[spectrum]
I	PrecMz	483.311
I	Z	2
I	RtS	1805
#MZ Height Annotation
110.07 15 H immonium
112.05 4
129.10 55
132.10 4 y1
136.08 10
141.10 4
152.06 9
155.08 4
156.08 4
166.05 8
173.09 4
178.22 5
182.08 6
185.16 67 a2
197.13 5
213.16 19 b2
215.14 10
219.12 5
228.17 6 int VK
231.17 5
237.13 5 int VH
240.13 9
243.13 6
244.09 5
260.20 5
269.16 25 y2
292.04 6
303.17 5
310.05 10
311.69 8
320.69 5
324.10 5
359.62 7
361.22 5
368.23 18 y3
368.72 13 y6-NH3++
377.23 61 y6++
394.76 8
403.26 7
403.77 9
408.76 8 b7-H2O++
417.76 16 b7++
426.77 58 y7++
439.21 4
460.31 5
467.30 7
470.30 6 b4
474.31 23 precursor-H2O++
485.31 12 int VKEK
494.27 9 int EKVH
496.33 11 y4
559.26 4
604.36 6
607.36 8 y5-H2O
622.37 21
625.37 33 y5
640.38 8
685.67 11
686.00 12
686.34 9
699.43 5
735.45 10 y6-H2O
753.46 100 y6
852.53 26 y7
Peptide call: IVKEKVHL
ID confidence: confident, 99%
Other possibilities: none
Formula: C45H80N12O11
Intensity explained: 63%
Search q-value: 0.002
Organism: Homo sapiens
Neutral mass: 964.607 Da
Residues whose order the peaks leave open: none

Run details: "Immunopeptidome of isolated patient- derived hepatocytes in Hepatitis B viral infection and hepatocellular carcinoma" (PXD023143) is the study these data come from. Organism: Homo sapiens. Sample details: extract: HLA-I bound peptides (immunoprecipitation). Sample preparation did not include digestion with a protease. Instrument = Orbitrap Fusion Lumos; fragmentation = HCD.